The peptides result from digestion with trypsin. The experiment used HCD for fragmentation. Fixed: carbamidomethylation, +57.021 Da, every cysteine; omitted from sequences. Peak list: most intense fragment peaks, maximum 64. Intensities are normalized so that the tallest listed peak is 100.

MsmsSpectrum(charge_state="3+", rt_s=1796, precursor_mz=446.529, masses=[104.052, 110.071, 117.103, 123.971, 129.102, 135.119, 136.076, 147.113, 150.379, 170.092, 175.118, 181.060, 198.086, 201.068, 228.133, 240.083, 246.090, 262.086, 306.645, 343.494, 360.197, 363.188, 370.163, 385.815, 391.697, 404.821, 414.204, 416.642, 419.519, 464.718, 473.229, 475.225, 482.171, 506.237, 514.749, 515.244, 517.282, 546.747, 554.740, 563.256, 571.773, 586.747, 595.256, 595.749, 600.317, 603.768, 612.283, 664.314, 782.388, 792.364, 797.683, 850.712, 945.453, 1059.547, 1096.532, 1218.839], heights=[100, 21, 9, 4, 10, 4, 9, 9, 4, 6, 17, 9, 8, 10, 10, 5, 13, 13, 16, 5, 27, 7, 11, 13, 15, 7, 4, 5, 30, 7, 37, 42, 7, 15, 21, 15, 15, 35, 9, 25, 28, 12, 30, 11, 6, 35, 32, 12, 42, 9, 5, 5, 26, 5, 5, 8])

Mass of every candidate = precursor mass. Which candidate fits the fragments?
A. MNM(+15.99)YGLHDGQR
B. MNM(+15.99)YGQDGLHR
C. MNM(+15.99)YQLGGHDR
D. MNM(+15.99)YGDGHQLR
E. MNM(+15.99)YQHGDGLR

Answer: A

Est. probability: 99%
Assignments: 104.052 immonium M, 475.225 y4, 782.388 y7, 473.229 y8²⁺, 603.768 y10²⁺, 546.747 y9²⁺, 612.283 y5, 595.256 y5-NH3, 571.773 y10-CH4SO²⁺, 360.197 y3, 945.453 y8, 110.071 immonium H, 514.749 y9-CH4SO²⁺, 175.118 y1, 306.645 y5²⁺, 391.697 y7²⁺, 246.090 b2, 262.086 NM(+15.99) internal, 136.076 immonium Y, 482.171 NM(+15.99)YG internal, 363.188 y6²⁺, 464.718 y8-NH3²⁺